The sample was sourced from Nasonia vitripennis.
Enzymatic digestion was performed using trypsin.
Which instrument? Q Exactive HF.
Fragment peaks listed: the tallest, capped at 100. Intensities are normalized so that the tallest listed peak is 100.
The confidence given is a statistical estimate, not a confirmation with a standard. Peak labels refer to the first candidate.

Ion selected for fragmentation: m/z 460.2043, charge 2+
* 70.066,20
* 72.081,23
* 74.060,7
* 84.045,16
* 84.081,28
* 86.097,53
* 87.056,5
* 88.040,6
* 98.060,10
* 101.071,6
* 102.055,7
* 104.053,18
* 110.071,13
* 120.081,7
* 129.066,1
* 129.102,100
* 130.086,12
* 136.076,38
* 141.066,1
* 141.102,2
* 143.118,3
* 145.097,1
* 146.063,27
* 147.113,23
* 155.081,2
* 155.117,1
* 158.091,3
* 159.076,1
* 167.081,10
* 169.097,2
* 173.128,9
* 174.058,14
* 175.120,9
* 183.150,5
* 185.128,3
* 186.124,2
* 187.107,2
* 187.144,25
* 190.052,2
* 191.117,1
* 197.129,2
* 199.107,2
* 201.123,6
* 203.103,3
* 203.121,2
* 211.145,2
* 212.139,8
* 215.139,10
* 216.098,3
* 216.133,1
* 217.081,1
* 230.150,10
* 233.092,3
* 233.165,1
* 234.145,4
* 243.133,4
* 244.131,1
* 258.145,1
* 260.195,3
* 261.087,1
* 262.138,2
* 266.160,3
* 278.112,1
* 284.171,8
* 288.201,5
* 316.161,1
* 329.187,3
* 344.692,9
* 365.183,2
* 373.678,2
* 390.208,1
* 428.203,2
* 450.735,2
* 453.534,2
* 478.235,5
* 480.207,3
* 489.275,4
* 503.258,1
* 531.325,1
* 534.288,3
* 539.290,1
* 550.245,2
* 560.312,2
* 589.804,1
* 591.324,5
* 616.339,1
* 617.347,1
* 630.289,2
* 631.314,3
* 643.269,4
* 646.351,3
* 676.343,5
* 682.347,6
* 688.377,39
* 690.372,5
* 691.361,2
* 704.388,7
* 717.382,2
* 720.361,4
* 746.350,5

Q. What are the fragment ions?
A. y1 +K 147.11; y2 +H 284.17; y5++ +SM(ox)I 316.16; y6 +D 746.35; y6++ 373.68; b1 +(ac)-M 174.06; y1-H2O 129.10; y1-NH3 130.09; y2-H2O 266.16; y6-CH4SO 682.35; a1 146.06; a2 261.09; parent-CH4SO++ 428.20; imm(K-NH3) 84.08; imm(L/I) 86.10; imm(D) 88.04; imm(M) 104.05; imm(H) 110.07

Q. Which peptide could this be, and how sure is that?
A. (ac)-MDSM(ox)IHK - high

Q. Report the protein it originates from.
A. Serine hydroxymethyltransferase (A0A7M6UVA2), residues 27 to 33; number of other genes with the same peptide: 1.

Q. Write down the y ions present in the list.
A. y1, y2, y5 and y6.